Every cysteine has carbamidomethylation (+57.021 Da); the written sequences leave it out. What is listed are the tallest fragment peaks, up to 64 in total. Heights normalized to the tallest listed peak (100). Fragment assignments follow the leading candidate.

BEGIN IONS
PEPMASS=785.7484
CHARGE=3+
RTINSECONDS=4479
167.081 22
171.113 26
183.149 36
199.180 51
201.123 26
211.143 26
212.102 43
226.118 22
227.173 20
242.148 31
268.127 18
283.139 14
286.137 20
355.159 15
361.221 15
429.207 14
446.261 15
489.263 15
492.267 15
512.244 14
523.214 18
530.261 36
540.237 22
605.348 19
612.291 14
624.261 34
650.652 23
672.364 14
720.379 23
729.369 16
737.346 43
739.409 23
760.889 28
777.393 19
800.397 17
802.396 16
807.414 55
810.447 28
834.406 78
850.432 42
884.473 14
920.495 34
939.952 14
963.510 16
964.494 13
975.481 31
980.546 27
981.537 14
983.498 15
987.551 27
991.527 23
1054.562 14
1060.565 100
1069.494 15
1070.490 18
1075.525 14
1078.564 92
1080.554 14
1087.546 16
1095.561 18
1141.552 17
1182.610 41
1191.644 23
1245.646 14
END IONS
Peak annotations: {"523.214": "y4", "624.261": "y5", "737.346": "y6", "850.432": "y7", "963.510": "y8", "1060.565": "y9", "1245.646": "y11", "800.397": "y14(2+)", "227.173": "b2", "981.537": "b9", "199.180": "a2", "268.127": "internal PST-H2O", "283.139": "internal GQP", "286.137": "internal PST", "355.159": "internal PQE", "530.261": "internal PSTPF", "540.237": "internal PQEGQ"}
Peptide: IIPSTPFPQEGQPLILTCESK (99%)
Mods: only the fixed ones | Theoretical neutral mass: 2354.2192 Da | Precursor mass error: +1.8 ppm | Cleavages seen: 10 of 20 | Protein's organism: Homo sapiens | Order taken from the database: P3-F7, P8-Q9, G11-Q12, C18-K21
Probable second peptide in the scan: KVADALTNAVAHVDDM[Oxidation]PNALSALSDLHAHK (4+), giving y4 492.267, y5 605.348, y6 720.379, b9 884.473, y8 920.495, y9 991.527, y10 1078.564, b12 1191.644

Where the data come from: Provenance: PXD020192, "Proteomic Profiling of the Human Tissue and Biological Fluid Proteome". This one is from Homo sapiens. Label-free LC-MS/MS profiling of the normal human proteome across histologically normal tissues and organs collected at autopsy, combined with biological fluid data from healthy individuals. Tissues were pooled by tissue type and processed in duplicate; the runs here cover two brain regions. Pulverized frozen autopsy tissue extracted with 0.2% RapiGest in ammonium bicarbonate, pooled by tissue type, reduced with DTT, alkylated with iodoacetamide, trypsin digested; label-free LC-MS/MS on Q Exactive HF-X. Recorded for this sample: material: frontal cortex; clinical group: normal. Proteins were digested with trypsin. Fragmentation: HCD.